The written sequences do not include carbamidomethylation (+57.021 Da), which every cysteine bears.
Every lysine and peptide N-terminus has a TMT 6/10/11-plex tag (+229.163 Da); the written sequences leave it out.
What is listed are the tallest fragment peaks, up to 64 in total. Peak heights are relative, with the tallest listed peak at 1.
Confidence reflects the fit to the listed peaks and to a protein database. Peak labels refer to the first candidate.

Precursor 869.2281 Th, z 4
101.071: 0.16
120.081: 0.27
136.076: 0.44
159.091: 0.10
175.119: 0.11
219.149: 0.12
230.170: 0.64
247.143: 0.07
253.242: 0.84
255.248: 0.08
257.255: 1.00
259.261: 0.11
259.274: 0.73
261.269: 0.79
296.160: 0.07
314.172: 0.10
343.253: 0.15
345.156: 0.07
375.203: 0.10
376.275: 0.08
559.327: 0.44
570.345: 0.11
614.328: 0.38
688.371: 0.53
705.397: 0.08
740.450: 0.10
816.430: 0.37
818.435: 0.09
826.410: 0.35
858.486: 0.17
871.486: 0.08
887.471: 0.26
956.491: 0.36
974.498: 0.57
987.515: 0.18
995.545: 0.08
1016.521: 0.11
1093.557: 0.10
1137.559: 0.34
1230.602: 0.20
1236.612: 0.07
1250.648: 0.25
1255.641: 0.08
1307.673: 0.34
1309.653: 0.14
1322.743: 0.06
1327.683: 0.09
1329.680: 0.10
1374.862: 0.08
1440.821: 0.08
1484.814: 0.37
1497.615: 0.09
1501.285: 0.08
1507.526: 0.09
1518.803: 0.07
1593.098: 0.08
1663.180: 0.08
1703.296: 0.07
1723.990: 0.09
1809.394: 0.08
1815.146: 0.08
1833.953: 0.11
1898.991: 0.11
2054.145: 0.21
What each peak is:
m/z 614.328: y4
m/z 826.410: y6 +PD
m/z 1484.814: y10
m/z 2054.145: y13 +PKD
m/z 343.253: b1 +L
m/z 559.327: b3 +TD
m/z 688.371: b4 +E
m/z 816.430: b5 +Q
m/z 887.471: b6 +A
m/z 974.498: b7 +S
m/z 1137.559: b8 +Y
m/z 1250.648: b9 +L
m/z 1307.673: b10 +G
m/z 995.545: b14++
m/z 705.397: y9-H2O++
m/z 956.491: b7-H2O
m/z 570.345: internal-PKD
m/z 871.486: internal-PKDGPF
m/z 101.071: Imm-Q
m/z 120.081: Imm-F
m/z 136.076: Imm-Y
m/z 230.170: cleaved tag
Sequence: LTDEQASYLGLPKDGPFKPDIYRY
Match confidence: 99%
Mods: only the fixed ones; Chemical formula: C153[13C]12H252N33[15N]3O45; Theoretical neutral mass: 3472.8851 Da; Share of listed intensity explained: 49%; Protein's organism: Mytilus galloprovincialis; Observed mass: 3472.883 Da

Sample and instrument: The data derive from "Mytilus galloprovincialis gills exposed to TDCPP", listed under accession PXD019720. Derived from Mytilus galloprovincialis. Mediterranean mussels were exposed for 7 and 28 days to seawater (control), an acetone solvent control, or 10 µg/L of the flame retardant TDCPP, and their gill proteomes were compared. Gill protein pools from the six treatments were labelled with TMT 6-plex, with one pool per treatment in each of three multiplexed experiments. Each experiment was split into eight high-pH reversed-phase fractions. Conditions of this sample: run type: fraction series; material: gills; mixed conditions: control, solvent control (acetone) and TDCPP 10 µg/L at 7 and 28 days; extract: high pH reversed-phase peptide fraction; fraction: fraction 6. Proteolysis: trypsin. Instrument: LTQ Orbitrap Elite.